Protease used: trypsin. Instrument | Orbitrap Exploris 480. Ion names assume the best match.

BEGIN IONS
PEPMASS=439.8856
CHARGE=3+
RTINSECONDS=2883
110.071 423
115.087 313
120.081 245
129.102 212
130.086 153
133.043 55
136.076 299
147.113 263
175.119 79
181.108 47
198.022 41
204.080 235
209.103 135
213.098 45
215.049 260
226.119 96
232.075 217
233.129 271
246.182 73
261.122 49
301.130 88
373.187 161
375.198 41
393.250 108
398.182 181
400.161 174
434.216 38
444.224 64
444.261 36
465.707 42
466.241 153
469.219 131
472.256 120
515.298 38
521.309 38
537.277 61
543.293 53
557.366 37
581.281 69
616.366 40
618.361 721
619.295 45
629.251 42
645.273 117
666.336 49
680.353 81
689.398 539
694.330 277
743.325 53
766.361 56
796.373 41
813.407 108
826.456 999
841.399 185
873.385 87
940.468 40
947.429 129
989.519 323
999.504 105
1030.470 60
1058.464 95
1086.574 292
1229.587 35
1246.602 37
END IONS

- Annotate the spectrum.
  826.456 (y7); 618.361 (y5); 689.398 (y6); 110.071 (immonium H); 989.519 (y8); 136.076 (immonium Y); 1086.574 (y9); 694.330 (PYHAPQ internal); 233.129 (PY-28 internal); 147.113 (y1); 120.081 (immonium F); 204.080 (a2); 232.075 (b2); 129.102 (y1-18); 398.182 (PYH internal); 373.187 (PQF internal); 130.086 (y1-17); 209.103 (HA internal); 469.219 (PYHA internal); 472.256 (PQFV internal); 393.250 (y3); 226.119 (PQ internal); 301.130 (a3); 246.182 (y2); 444.224 (APQF internal); 133.043 (immonium C(cam)); 261.122 (PY internal); 181.108 (HA-28 internal); 629.251 (b5); 521.309 (y4); 434.216 (HAPQ internal); 1246.602 (y10); 1229.587 (y10-17)

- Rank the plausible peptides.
  - AC(cam)PYHAPQFVK [very strong]

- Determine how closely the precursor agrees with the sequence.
  Compared with the calculated m/z (439.8851), the error amounts to +1.1 ppm.

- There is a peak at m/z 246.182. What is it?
  m/z 246.182 is identified as y2, representing the last 2 residues (VK), charge 1+.

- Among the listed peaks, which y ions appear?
  y1, y2, y3, y4, y5, y6, y7, y8, y9 and y10.

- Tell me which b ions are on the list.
  b2 and b5.